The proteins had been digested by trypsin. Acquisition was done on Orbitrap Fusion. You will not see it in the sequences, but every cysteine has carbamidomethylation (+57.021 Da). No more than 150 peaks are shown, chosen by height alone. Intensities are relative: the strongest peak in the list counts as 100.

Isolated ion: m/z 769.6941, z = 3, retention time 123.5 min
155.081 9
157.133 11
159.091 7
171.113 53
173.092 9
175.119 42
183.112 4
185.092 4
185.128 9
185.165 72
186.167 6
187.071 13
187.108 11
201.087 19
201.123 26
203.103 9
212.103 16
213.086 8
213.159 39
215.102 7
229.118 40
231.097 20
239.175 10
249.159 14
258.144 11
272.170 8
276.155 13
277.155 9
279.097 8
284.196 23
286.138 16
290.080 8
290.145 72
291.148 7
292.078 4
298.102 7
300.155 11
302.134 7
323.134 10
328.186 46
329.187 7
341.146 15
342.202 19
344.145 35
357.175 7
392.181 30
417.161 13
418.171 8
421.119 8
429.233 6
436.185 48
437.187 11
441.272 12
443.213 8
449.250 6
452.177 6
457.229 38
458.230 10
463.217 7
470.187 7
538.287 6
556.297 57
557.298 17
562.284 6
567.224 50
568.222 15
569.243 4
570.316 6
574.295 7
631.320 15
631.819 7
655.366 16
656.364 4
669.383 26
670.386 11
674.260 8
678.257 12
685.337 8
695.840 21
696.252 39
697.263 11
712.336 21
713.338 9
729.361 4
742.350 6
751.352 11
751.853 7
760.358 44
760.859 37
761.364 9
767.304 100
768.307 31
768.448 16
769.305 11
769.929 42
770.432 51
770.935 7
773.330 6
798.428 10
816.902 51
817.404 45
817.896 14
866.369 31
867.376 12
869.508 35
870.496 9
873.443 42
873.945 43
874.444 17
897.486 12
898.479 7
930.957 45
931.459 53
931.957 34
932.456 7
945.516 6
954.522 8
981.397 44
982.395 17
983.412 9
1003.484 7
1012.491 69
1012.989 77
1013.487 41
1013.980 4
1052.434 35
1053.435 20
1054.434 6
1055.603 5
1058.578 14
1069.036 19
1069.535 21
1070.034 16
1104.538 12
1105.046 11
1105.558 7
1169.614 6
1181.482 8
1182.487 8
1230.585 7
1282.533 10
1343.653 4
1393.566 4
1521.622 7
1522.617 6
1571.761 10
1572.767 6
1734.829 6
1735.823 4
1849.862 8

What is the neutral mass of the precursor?
2306.060 Da = 3 × (m/z − 1.00728).

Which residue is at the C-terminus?
The residue is lysine (K).

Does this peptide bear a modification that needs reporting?
No modification to report.

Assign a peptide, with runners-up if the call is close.
VIDLDLVEGATEADVAEMCEK
Assignment confidence: near certain

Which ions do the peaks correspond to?
276.155 y_2, 436.185 y_3, 567.224 y_4, 767.304 y_6, 866.369 y_7, 981.397 y_8, 1052.434 y_9, 1181.482 y_10, 1282.533 y_11, 213.159 b_2, 328.186 b_3, 441.272 b_4, 556.297 b_5, 669.383 b_6, 897.486 b_8, 954.522 b_9, 258.144 y_2-H2O, 418.171 y_3-H2O, 678.257 y_5-H2O, 1393.566 y_13-NH3, 1521.622 y_14-H2O, 538.287 b_5-H2O, 185.165 a_2, 286.138 internal-VEG, 300.155 internal-VAE, 302.134 internal-ATE, 342.202 internal-IDL, 344.145 internal-DLD, 357.175 internal-VEGA, 417.161 internal-TEAD, 421.119 internal-EMC, 457.229 internal-IDLD, 186.167 a_2 iso1, 329.187 b_3 iso1, 437.187 y_3 iso1, 458.230 internal-IDLD iso1, 557.298 b_5 iso1, 670.386 b_6 iso1, 768.307 y_6 iso1, 769.305 y_6 iso2, 867.376 y_7 iso1, 982.395 y_8 iso1, 1053.435 y_9 iso1, 1054.434 y_9 iso2, 1182.487 y_10 iso1, 1522.617 y_14-H2O iso1

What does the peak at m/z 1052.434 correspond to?
Ion y_9 is the peak at m/z 1052.434: the last 9 residues (ADVAEMCEK), charge 1+.

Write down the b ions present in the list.
b2, b3, b4, b5, b6, b8 and b9.

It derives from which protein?
Phosphoribosylformylglycinamidine synthase subunit PurS (purS, Q5LS80, Ruegeria pomeroyi), residues 41 to 61.